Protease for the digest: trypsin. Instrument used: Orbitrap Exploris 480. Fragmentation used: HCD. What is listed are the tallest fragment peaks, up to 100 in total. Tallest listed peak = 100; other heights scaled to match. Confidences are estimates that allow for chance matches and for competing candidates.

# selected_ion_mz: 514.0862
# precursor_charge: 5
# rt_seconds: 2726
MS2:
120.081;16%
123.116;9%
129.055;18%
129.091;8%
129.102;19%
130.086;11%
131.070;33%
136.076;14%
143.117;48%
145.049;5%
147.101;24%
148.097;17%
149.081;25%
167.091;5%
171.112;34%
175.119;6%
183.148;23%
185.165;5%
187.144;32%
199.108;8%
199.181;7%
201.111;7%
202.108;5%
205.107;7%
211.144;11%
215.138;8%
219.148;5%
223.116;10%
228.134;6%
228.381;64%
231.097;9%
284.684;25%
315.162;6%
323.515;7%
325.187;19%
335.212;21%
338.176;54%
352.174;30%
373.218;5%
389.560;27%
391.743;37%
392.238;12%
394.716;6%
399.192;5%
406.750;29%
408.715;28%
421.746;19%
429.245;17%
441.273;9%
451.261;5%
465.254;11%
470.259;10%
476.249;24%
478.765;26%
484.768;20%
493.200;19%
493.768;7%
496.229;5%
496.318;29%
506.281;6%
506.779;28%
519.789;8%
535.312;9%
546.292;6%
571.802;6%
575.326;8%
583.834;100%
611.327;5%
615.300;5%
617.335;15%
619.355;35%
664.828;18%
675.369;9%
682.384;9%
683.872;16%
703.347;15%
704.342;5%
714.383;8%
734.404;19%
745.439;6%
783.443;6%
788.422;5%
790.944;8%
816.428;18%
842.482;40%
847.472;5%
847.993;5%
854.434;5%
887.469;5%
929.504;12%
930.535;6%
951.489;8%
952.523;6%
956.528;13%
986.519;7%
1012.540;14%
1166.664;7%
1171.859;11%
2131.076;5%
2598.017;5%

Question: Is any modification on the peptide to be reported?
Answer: None to report.

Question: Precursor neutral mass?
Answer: 2565.395 Da, obtained as 5 × (m/z − 1.00728).

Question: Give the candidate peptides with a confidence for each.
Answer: VAPEEHPILLTEAPLNPKANREK
Estimated probability: 99%

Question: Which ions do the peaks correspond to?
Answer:
m/z 546.292: y4
m/z 617.335: y5
m/z 745.439: y6
m/z 373.218: y6^2+
m/z 842.482: y7
m/z 421.746: y7^2+
m/z 956.528: y8
m/z 478.765: y8^2+
m/z 535.312: y9^2+
m/z 1166.664: y10
m/z 583.834: y10^2+
m/z 389.560: y10^3+
m/z 619.355: y11^2+
m/z 683.872: y12^2+
m/z 734.404: y13^2+
m/z 790.944: y14^2+
m/z 847.472: y15^2+
m/z 171.112: b2
m/z 986.519: b9
m/z 493.768: b9^2+
m/z 129.102: y1-H2O
m/z 130.086: y1-NH3
m/z 470.259: y8-NH3^2+
m/z 575.326: y10-NH3^2+
m/z 675.369: y12-NH3^2+
m/z 484.768: b9-H2O^2+
m/z 143.117: a2
m/z 325.187: PLN internal
m/z 493.200: PEEH internal

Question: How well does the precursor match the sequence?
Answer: Error +1.2 ppm vs. calculated m/z 514.0856.

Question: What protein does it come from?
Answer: Putative beta-actin-like protein 3 (POTEKP, Q9BYX7, Homo sapiens), residues 96 to 118; the same sequence is also encoded elsewhere (other genes: 3).